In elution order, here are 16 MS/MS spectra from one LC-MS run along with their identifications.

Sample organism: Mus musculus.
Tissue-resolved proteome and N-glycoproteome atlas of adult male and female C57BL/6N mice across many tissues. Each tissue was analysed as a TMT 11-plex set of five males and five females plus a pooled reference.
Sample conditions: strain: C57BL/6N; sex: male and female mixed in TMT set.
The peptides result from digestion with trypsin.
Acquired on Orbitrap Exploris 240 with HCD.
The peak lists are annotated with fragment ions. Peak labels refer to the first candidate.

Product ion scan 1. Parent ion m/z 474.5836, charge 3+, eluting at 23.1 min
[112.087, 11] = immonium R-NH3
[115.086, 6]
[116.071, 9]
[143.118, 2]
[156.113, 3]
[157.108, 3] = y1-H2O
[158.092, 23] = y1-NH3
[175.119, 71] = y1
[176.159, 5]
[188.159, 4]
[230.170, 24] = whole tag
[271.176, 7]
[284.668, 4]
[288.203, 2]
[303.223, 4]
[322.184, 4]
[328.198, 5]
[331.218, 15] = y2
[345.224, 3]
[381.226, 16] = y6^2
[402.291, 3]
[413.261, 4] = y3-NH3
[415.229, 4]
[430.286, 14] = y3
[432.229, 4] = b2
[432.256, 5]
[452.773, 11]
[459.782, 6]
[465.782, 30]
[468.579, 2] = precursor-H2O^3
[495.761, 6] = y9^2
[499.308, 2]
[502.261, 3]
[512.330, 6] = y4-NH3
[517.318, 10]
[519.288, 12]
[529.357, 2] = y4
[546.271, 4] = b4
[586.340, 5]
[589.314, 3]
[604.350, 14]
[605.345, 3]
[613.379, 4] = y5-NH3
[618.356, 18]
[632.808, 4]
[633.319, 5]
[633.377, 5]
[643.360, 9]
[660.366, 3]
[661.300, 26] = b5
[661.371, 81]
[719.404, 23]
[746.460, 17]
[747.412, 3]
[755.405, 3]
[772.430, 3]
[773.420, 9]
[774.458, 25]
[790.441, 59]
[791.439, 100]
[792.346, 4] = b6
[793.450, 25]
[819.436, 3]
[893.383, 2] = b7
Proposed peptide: [+229.1629]-SDGGDMTVVRR - high
Probably co-isolated: [+229.1629]-TVSSGLR, 2+, precursor 474.79. Ions: y2 288.203, y3 345.224, y4 432.256, b3 517.318, y5 519.288, b4 604.350, y6 618.356, b5 661.371, b6 774.458

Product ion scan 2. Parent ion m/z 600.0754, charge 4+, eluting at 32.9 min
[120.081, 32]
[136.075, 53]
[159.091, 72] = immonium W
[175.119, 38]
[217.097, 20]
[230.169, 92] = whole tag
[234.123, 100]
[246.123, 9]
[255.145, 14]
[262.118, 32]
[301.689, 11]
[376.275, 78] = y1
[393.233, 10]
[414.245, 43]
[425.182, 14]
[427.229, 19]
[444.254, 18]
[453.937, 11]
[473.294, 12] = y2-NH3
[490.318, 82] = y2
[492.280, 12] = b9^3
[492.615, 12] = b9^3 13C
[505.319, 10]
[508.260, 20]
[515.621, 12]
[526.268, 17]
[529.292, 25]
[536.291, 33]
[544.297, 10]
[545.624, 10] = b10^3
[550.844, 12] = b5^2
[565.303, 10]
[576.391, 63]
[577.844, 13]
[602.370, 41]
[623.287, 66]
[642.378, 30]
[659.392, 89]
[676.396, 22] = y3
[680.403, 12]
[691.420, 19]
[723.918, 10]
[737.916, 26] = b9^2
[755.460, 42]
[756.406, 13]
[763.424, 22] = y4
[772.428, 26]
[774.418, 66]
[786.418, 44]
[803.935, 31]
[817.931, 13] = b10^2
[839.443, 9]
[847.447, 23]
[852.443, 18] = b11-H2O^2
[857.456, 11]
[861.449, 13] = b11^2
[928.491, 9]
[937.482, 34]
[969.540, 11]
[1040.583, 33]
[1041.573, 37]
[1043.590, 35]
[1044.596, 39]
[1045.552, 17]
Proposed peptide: [+229.1629]-EK[+229.1629]IRDESASC[+57.0215]SWNK[+229.1629] - fairly high
Probably co-isolated: [+229.1629]-GGGQIIPTAR, 2+, precursor 599.86. Ions: y1 175.119, y4 444.254, b4 529.292, b5 642.378, b6 755.460

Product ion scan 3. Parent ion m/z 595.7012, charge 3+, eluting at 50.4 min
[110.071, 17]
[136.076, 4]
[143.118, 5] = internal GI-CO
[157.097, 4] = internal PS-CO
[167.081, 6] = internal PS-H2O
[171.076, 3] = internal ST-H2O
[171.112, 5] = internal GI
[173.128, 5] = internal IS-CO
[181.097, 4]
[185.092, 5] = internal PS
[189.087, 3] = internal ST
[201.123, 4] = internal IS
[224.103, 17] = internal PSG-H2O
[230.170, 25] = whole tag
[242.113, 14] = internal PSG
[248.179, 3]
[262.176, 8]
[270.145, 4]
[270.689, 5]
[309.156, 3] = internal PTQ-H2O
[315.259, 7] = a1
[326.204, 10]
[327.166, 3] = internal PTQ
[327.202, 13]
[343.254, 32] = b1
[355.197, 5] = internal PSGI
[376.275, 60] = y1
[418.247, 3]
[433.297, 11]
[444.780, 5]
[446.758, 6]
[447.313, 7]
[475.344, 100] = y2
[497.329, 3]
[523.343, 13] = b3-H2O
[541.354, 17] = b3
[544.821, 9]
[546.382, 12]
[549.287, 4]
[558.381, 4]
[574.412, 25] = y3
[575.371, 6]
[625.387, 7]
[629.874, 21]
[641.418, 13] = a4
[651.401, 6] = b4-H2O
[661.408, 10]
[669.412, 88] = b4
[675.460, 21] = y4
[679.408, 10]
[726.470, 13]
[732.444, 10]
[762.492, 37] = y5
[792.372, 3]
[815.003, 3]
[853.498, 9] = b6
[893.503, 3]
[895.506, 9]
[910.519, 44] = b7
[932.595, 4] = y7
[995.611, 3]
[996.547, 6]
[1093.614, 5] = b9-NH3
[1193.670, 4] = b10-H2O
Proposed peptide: [+229.1629]-LPTQPSGISTVVK[+229.1629] - high

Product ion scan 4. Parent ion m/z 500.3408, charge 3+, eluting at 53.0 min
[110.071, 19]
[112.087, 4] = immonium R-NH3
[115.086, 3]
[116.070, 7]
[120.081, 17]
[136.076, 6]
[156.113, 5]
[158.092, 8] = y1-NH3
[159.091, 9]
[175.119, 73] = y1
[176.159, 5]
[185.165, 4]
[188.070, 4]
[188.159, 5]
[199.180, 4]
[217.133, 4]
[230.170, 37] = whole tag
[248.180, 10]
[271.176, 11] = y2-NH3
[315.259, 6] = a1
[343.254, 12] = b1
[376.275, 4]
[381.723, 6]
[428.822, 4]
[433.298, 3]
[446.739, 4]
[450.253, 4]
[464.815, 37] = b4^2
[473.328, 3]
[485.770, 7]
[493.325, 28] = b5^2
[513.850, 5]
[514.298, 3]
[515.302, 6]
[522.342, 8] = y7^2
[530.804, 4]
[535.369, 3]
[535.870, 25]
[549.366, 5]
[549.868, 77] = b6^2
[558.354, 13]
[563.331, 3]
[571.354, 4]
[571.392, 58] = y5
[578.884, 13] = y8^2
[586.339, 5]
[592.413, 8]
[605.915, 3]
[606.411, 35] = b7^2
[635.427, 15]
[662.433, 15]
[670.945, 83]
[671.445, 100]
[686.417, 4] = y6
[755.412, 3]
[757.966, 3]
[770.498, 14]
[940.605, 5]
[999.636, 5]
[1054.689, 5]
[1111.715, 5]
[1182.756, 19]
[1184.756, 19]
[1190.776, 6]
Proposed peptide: [+229.1629]-LIK[+229.1629]DGLIIR - high

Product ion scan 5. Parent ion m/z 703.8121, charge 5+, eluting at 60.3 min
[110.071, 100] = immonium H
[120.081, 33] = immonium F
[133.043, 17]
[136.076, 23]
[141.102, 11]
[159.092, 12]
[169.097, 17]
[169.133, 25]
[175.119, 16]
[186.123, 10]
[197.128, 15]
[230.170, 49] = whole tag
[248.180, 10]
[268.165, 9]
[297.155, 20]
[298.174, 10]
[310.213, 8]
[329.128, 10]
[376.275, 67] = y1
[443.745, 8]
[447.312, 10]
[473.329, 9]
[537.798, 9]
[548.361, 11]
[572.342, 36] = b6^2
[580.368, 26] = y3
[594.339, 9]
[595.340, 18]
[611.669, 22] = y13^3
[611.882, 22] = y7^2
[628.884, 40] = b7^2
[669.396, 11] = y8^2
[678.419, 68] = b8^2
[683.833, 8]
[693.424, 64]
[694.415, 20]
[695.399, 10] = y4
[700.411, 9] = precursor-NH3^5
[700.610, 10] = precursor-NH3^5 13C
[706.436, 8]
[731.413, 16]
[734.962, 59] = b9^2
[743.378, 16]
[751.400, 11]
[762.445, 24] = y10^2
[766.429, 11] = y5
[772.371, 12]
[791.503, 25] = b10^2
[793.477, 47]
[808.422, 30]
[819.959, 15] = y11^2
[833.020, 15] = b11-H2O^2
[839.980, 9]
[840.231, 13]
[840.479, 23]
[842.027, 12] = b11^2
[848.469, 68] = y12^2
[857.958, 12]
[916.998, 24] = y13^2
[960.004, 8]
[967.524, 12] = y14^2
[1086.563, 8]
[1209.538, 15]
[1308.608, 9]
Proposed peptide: [+229.1629]-GLQK[+229.1629]EEIVLLTHGDSVDK[+229.1629]VADGFK[+229.1629] - high

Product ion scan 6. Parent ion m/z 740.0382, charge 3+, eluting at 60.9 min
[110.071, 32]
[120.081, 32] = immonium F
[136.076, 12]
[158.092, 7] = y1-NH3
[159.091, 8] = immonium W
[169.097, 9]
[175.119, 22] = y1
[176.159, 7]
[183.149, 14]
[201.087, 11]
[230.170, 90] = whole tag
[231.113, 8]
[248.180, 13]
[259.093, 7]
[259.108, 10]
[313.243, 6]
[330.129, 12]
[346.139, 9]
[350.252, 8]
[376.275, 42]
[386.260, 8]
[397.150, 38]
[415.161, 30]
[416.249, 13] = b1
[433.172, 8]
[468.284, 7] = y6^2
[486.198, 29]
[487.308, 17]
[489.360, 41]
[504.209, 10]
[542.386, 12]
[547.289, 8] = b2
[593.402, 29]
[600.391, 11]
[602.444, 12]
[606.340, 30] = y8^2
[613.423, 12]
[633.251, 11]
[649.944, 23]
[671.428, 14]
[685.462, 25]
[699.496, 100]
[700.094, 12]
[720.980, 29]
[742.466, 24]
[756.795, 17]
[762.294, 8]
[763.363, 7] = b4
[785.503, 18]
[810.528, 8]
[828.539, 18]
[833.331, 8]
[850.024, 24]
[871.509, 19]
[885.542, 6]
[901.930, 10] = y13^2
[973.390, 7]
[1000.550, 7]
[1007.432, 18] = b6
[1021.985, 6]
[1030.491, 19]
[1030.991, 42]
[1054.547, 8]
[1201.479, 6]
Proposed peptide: [+229.1629]-WMSEEDFEK[+229.1629]AFNAR - fairly high

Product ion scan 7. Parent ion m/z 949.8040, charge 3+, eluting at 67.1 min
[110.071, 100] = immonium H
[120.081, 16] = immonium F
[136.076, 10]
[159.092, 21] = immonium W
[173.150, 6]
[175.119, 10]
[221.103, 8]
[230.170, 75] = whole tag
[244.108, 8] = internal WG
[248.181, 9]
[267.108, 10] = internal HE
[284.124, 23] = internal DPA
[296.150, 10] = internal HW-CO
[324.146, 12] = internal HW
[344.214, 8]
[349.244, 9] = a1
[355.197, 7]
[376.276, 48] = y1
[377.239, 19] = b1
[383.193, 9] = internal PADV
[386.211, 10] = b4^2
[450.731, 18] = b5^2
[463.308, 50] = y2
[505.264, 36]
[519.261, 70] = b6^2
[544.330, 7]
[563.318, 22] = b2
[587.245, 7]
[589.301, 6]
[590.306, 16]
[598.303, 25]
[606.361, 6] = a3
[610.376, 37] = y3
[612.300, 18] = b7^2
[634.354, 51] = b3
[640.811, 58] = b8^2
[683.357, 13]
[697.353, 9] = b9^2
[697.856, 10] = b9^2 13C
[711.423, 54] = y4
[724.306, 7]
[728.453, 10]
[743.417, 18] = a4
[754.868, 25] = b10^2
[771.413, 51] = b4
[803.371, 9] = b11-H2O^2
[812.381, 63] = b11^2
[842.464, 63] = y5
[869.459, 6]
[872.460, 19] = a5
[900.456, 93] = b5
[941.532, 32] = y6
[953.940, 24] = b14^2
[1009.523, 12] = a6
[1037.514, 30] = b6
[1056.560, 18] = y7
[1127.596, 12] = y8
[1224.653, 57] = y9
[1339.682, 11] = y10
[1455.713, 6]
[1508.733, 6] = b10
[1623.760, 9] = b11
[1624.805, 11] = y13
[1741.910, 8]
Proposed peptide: [+229.1629]-FWAHEHWGLDDPADVMTFSK[+229.1629] - high

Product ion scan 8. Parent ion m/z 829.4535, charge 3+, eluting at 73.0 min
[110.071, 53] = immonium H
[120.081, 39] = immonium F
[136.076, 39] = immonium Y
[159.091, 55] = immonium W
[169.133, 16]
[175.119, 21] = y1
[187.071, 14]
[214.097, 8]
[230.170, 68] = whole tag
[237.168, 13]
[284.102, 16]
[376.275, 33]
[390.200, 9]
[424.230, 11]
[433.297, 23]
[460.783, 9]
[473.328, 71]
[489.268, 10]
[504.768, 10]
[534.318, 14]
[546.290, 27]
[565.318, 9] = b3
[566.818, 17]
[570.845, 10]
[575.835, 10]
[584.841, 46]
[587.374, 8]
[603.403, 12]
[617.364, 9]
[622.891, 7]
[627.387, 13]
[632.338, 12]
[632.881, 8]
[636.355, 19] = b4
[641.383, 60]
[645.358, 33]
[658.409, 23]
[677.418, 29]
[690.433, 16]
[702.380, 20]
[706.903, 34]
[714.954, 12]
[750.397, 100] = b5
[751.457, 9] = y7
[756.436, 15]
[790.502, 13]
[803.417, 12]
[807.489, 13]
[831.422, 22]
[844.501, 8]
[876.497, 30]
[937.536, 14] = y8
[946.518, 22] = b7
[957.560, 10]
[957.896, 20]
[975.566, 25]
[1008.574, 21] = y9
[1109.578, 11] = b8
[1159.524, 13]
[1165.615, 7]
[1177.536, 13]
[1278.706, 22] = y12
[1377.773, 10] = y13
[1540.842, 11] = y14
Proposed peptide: [+229.1629]-FSTANPVYVGNVAWAHILAAR - high

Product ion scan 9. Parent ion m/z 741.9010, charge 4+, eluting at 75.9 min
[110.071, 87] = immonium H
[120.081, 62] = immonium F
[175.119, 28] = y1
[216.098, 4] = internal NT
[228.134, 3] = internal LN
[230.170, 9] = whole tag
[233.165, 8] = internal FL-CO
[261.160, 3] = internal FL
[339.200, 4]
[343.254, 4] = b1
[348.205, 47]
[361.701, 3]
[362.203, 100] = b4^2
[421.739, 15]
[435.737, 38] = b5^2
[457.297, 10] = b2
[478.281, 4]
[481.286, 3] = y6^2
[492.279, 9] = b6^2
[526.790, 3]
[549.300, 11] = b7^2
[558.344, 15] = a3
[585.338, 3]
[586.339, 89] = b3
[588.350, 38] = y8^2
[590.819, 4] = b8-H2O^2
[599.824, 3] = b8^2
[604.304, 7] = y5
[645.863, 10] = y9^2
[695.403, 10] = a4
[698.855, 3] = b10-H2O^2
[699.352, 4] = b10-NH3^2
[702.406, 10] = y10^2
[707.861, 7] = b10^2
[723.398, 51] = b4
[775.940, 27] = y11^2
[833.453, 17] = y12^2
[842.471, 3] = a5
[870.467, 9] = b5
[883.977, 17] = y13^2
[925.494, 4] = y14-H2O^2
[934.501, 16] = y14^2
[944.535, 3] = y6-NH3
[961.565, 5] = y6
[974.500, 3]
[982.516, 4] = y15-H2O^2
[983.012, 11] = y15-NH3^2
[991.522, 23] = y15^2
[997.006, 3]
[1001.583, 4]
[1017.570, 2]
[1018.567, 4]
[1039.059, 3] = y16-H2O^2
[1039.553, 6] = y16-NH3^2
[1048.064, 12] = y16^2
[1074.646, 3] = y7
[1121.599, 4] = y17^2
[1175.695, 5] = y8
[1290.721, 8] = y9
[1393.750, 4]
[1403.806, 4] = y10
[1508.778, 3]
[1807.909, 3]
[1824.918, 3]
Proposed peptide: [+229.1629]-LNEHFLNTTDFLDTIK[+229.1629]SNLDR - high

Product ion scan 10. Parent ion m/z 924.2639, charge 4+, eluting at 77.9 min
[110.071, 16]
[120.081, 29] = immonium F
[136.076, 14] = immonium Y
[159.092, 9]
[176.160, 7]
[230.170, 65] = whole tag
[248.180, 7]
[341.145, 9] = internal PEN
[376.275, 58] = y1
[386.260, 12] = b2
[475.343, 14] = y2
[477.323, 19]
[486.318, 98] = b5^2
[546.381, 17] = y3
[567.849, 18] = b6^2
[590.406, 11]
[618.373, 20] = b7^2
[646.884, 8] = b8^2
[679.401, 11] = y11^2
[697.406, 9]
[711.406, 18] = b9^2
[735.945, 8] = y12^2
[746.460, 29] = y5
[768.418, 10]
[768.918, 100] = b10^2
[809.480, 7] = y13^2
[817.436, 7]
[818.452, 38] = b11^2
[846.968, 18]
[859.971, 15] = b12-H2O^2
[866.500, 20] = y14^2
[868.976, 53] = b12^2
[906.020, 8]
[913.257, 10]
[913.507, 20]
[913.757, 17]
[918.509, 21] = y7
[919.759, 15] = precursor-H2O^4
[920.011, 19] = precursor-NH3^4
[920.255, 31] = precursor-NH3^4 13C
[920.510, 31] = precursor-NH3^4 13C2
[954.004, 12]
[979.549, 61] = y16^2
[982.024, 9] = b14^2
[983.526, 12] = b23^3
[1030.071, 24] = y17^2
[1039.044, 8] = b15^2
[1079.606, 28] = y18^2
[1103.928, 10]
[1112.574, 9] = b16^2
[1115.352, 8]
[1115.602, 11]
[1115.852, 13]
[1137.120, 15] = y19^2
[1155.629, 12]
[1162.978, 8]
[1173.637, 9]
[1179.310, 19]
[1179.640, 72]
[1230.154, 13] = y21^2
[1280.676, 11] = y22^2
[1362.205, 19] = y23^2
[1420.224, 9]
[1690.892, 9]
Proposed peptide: [+229.1629]-GVLK[+229.1629]DYTGEDVTPENFLAVLRGDAEAVK[+229.1629] - high

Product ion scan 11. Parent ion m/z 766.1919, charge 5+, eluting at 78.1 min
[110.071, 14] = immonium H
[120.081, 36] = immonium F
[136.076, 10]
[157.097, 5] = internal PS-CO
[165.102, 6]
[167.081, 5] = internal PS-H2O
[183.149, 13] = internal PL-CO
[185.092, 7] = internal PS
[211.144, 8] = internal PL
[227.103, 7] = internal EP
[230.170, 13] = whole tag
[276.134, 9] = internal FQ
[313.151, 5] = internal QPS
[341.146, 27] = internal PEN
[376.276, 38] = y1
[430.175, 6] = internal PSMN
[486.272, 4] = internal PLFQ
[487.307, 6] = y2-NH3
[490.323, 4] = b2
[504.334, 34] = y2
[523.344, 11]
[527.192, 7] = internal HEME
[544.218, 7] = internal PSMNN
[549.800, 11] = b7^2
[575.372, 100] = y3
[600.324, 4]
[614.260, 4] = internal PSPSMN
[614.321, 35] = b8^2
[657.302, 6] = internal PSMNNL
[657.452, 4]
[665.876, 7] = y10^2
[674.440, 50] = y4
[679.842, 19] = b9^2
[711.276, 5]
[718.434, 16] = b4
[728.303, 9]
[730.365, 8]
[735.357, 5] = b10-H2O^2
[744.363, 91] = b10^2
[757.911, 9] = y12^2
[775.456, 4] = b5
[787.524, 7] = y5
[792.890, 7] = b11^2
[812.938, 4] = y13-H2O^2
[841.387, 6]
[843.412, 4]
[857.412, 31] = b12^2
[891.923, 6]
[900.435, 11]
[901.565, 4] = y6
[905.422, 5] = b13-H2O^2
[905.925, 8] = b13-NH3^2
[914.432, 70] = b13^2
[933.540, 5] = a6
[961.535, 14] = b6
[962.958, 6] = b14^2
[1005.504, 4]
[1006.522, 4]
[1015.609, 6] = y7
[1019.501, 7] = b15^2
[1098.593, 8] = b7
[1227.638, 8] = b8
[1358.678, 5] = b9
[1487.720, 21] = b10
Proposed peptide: [+229.1629]-FILDGWHEMEPENPLFQPSPSMNNLVAQK[+229.1629] - high

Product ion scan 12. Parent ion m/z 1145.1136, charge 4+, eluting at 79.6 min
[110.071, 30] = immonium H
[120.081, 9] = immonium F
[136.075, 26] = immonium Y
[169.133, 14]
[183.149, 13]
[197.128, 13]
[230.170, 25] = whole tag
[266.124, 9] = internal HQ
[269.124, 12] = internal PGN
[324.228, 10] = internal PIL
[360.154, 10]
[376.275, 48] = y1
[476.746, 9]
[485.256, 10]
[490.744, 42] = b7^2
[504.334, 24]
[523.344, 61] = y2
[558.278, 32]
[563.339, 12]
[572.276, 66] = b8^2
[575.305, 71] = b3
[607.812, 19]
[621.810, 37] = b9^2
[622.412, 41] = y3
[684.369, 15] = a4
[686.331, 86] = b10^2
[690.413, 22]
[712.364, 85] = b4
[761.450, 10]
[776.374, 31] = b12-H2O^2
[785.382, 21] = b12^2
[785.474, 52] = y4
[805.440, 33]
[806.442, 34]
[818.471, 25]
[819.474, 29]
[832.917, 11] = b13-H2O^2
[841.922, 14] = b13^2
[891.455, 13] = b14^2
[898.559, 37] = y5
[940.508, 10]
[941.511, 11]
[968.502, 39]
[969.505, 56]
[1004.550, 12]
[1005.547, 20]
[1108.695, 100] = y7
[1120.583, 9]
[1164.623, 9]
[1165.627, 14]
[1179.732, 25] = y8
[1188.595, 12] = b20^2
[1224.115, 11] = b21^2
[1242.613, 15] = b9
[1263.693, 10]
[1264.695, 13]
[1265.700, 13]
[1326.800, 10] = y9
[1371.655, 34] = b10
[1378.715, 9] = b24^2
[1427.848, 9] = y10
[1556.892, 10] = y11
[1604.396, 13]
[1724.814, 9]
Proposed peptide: [+229.1629]-VMDHPGNYVEPTIVTGLAHDAPIVHQETFAPILYVFK[+229.1629] - high
Probably co-isolated: [+229.1629]-SFVQNYPVVSIEDPFDQDDWGAWQK[+229.1629], 3+, precursor 1143.57. Ions: y2 504.334, b3 563.339, y3 690.413, y4 761.450, b5 805.440, y5 818.471, b6 968.502, y6 1004.550, b8 1164.623, b9 1263.693

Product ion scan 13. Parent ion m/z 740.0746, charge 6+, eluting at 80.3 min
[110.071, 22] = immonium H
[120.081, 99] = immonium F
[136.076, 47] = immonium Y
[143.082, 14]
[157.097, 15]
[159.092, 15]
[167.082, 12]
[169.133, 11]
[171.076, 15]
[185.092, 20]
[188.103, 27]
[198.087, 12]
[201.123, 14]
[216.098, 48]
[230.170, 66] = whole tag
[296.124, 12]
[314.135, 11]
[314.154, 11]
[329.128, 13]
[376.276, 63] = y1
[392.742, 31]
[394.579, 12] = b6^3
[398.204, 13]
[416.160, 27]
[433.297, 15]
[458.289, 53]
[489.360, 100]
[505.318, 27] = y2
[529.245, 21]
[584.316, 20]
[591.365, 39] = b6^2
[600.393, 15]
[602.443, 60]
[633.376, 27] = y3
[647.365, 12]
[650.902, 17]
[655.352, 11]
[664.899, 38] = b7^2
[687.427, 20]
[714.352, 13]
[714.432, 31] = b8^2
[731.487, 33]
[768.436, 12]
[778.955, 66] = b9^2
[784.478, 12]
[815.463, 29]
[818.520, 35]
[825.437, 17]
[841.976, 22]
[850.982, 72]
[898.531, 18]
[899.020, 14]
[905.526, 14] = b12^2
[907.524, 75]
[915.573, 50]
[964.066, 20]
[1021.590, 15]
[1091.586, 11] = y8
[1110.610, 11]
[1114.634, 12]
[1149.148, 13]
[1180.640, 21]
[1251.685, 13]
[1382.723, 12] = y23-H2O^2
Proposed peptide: [+229.1629]-K[+229.1629]LHMVNFVEPVGLNYSMFIPTLLNQGTTAQQEK[+229.1629] - fairly high

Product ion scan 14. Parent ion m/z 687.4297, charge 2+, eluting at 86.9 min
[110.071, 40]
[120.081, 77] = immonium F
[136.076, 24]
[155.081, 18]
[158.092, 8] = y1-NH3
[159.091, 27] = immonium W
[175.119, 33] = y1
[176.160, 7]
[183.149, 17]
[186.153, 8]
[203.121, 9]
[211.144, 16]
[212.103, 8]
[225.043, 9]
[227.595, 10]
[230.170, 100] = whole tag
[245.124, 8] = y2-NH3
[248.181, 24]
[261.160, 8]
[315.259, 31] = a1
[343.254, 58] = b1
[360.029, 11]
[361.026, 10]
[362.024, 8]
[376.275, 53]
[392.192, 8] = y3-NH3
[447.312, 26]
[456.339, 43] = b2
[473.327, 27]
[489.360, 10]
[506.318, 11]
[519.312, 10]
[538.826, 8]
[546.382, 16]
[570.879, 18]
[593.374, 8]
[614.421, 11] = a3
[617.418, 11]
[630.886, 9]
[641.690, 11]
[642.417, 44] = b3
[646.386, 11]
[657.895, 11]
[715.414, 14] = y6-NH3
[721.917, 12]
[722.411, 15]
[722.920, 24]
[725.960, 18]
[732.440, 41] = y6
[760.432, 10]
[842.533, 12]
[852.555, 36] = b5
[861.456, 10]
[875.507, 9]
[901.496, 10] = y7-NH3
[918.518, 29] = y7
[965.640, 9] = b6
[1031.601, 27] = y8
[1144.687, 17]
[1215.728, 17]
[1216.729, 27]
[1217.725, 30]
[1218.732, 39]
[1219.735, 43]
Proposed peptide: [+229.1629]-LLWPLLFSR - high

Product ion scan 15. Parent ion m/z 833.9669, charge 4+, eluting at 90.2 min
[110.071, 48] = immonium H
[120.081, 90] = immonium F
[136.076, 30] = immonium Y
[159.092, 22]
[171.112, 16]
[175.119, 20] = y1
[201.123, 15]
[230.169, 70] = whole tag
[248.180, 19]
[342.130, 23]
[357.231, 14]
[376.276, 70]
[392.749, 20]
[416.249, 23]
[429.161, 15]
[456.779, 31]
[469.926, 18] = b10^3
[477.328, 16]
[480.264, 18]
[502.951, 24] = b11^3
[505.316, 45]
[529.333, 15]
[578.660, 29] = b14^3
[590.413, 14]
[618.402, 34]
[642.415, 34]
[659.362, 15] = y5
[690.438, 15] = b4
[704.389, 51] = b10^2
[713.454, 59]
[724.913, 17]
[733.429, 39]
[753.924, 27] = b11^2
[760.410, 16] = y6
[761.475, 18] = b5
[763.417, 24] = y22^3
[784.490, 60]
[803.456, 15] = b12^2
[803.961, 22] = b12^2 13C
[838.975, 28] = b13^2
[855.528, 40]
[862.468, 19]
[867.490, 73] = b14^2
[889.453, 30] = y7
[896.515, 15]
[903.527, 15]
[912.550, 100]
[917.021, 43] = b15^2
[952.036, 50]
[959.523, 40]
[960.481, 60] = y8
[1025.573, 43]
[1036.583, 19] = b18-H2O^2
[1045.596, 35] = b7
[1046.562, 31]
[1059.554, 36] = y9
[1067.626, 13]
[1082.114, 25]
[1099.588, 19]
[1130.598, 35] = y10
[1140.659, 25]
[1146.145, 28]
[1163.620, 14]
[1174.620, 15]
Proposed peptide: [+229.1629]-IYLAAHFPHQVVAGVLSGIAVAETFSHIR - high

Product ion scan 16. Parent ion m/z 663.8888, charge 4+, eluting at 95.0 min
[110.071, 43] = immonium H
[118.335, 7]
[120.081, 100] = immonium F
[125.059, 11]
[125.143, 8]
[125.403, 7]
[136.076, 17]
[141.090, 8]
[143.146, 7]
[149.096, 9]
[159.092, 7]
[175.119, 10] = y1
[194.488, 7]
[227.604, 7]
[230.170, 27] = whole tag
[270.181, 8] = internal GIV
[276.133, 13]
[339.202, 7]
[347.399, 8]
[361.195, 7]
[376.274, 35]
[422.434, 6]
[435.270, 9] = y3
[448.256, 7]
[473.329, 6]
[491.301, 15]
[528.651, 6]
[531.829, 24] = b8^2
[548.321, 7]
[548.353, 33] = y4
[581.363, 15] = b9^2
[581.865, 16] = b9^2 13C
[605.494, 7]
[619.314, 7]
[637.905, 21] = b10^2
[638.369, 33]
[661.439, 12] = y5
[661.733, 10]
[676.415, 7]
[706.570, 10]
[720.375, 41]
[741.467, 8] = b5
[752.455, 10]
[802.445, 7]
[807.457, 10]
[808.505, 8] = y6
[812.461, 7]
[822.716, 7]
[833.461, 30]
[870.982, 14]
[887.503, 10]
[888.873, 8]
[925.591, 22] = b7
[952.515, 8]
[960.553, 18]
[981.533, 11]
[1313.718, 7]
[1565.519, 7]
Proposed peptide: [+229.1629]-IGIVELAHVLPTEENFLLLFR - high